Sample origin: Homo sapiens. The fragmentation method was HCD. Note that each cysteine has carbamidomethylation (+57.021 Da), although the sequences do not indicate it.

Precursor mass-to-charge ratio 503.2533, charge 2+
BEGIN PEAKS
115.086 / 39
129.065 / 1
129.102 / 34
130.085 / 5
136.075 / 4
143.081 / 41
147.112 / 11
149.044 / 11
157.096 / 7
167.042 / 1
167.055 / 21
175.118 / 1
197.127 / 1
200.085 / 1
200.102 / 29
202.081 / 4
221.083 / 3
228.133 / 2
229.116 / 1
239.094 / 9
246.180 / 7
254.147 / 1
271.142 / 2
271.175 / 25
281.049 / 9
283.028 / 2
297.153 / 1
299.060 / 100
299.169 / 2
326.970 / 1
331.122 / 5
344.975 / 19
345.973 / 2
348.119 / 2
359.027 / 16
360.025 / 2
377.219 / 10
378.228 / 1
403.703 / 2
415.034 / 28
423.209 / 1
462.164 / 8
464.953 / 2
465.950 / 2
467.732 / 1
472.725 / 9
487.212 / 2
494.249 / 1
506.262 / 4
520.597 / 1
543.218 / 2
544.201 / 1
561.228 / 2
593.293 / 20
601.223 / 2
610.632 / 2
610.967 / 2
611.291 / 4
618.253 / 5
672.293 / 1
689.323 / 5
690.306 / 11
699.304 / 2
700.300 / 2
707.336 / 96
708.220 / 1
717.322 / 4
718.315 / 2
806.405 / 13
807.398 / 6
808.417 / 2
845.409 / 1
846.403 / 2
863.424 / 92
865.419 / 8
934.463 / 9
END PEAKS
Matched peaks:
a2	115.086
int. AG	129.065
y1-H2O	129.102
y1-NH3	130.085
b2	143.081
y1	147.112
int. GV	157.096
b3	200.102
int. NS	202.081
int. AGV	228.133
y2	246.180
a4	271.175
y5²⁺	297.153
b4	299.169
int. NSE	331.122
int. SEM	348.119
y3	377.219
y7²⁺	403.703
y8-H2O²⁺	423.209
int. NSEM	462.164
y9²⁺	467.732
p-H2O²⁺	494.249
y4	506.262
y5	593.293
y6-H2O	689.323
y6-NH3	690.306
y6	707.336
y7	806.405
y8-H2O	845.409
y8-NH3	846.403
y8	863.424
y9	934.463
Candidates:
1. AAGVNSEMVK: very high
Theoretical neutral mass: 1004.4961 Da
Error: -4.0 ppm
Intensity explained: 62%
Source protein: WD repeat-containing protein 82 (WDR82, Q6UXN9)
Protein positions: 163-172
Residues whose order the peaks leave open: none